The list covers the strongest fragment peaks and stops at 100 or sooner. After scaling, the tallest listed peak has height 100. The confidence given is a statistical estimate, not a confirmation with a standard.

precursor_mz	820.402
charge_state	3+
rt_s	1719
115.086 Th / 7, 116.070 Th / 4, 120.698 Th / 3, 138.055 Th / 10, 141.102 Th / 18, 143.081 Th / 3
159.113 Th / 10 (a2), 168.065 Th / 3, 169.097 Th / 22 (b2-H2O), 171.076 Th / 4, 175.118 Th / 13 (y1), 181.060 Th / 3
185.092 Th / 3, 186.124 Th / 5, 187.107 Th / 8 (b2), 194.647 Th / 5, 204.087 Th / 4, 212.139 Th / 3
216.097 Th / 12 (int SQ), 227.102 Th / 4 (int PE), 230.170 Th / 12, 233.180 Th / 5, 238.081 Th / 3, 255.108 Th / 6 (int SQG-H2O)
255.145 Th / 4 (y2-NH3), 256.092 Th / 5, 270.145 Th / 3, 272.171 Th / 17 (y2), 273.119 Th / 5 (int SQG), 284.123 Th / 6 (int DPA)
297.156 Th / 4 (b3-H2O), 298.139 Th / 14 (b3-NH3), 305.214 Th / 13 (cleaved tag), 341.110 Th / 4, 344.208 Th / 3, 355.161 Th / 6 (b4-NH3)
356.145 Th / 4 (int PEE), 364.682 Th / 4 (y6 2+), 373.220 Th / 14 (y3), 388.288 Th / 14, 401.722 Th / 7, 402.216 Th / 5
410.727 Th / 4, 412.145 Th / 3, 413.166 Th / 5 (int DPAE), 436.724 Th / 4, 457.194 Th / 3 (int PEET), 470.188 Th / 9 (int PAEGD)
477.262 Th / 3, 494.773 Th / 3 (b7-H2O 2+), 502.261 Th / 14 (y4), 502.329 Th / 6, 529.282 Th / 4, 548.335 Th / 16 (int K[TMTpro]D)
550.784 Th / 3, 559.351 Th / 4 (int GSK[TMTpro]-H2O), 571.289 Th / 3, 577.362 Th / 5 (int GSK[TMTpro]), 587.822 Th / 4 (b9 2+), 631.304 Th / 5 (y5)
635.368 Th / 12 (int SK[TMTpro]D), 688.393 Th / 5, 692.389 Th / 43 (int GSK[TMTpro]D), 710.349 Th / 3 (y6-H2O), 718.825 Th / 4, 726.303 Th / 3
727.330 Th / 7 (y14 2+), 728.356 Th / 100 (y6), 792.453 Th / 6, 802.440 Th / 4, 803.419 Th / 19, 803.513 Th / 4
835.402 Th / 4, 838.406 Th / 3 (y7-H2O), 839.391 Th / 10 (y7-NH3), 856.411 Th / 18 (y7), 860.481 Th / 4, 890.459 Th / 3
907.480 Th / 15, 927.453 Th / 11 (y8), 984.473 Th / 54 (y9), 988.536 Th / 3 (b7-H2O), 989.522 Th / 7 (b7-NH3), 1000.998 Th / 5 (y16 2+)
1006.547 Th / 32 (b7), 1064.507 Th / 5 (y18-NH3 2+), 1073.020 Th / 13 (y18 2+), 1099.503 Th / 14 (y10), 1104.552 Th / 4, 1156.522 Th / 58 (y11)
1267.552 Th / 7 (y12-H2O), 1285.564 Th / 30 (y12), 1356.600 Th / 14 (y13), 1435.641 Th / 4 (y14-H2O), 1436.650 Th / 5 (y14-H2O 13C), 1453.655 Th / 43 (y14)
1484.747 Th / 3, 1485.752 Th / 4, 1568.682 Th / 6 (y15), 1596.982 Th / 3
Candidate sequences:
1. VSQGSK[TMTpro]DPAEGDGAQPEETPR | very high, 99%
PTMs: a TMTpro tag on K6
Monoisotopic mass: 2458.1897 Da
Explained intensity: 75%
Bonds covered: 18 of 20
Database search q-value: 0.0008
Precursor neutral mass: 2458.184 Da
Residues whose order the peaks leave open: V1-S2, G4-S5

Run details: The sample is from Homo sapiens. Digestion enzyme: trypsin. Spectra were recorded on Orbitrap Exploris 480 using HCD fragmentation.